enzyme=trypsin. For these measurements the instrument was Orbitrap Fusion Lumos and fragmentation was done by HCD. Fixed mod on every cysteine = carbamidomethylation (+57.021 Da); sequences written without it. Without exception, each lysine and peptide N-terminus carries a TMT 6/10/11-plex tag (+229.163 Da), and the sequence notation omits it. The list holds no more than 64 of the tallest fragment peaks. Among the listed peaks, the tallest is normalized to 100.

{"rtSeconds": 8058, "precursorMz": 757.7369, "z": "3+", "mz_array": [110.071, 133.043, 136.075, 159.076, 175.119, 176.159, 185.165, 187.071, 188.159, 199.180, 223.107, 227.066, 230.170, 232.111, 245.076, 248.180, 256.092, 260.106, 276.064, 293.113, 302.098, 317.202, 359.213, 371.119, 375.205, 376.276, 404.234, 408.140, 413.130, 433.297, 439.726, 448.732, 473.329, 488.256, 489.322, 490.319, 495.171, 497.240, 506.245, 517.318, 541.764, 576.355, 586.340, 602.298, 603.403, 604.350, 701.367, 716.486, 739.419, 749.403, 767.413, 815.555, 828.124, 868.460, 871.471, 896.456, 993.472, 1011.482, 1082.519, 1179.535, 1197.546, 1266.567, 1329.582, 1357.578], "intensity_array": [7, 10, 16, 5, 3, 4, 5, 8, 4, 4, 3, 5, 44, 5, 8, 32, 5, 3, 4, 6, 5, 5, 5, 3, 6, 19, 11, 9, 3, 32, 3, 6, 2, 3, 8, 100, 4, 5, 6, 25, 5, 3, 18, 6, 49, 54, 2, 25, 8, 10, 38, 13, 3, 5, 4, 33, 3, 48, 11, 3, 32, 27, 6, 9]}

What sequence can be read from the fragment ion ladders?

The precursor ion (m/z 757.7369, charge 3+) has a neutral mass of 2270.189 Da.

y fragments, read from the C-terminus, starting with one water and one proton (19.018):
y1 376.276: +357.258 = K(+229.16)
y2 433.297: +57.021 = G
y3 490.319: +57.022 = G
y4 603.403: +113.084 = L/I
y5 716.486: +113.083 = L/I
y6 815.555: +99.069 = V
Remainder from the last y ion to MH+: 1455.64 = residues left unassigned

b series, N-terminal residue first, counted from a proton (1.007):
b1 317.202: +316.195 = S with the terminal +229.16
b2 404.234: +87.032 = S
b3 517.318: +113.084 = L/I
b4 604.350: +87.032 = S
b5 767.413: +163.063 = Y
b6 896.456: +129.043 = E
b7 1011.482: +115.026 = D
b8 1082.519: +71.037 = A
b9 1197.546: +115.027 = D
b10 1357.578: +160.032 = C(+57.02)

Given the precursor mass, the b ion at 1357.578 and the y ion at 815.555 break bonds that are 99.07 apart: V

The match is SSLSYEDADCVVIIGGK (calculated mass 2270.187 Da). Telling L from I takes more than these masses.

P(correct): 99%
Identified fragments: 133.04 = immonium C(cam) | 136.08 = immonium Y | 159.08 = internal DA-CO | 187.07 = internal DA | 227.07 = internal ED-H2O | 230.17 = intact tag | 232.11 = internal CV-CO | 245.08 = internal ED | 260.11 = internal CV | 276.06 = internal DC | 293.11 = internal YE | 302.10 = internal DAD | 317.20 = b1 | 376.28 = y1 | 404.23 = b2 | 408.14 = internal YED | 433.30 = y2 | 489.32 = a3 | 490.32 = y3 | 495.17 = internal SYED | 517.32 = b3 | 576.36 = a4 | 586.34 = b4-H2O | 603.40 = y4 | 604.35 = b4 | 716.49 = y5 | 739.42 = a5 | 749.40 = b5-H2O | 767.41 = b5 | 815.56 = y6 | 868.46 = a6 | 896.46 = b6 | 993.47 = b7-H2O | 1011.48 = b7 | 1082.52 = b8 | 1179.54 = b9-H2O | 1197.55 = b9 | 1329.58 = a10 | 1357.58 = b10